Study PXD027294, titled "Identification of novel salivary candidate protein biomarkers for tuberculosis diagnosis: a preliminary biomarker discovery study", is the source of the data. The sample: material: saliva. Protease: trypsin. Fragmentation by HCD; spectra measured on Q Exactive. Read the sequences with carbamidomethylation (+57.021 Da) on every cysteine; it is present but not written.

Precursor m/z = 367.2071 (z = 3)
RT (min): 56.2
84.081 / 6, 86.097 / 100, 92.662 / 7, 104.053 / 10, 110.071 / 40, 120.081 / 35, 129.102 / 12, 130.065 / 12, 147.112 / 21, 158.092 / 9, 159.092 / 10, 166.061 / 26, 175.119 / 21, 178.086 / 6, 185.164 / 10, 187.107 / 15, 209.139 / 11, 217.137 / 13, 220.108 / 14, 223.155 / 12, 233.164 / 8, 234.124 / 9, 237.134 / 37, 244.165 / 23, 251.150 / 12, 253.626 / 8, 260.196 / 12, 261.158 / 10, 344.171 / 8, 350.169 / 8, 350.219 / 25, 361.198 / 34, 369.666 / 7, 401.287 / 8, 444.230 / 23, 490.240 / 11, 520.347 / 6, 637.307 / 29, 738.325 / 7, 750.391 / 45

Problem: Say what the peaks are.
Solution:
86.097: imm. L/I
110.071: imm. H
120.081: imm. F
158.092: y1-NH3
159.092: imm. W
175.119: y1
185.164: a2
209.139: int VH-CO
223.155: int HL-CO
233.164: int LF-CO
237.134: int VH
251.150: int HL
261.158: int LF
344.171: y2-NH3
350.219: b3
361.198: y2
444.230: y6^2
490.240: y3
637.307: y4
750.391: y5

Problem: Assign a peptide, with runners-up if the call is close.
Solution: IVHLFEWR [99%]

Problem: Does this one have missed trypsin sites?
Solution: Missed sites: 0.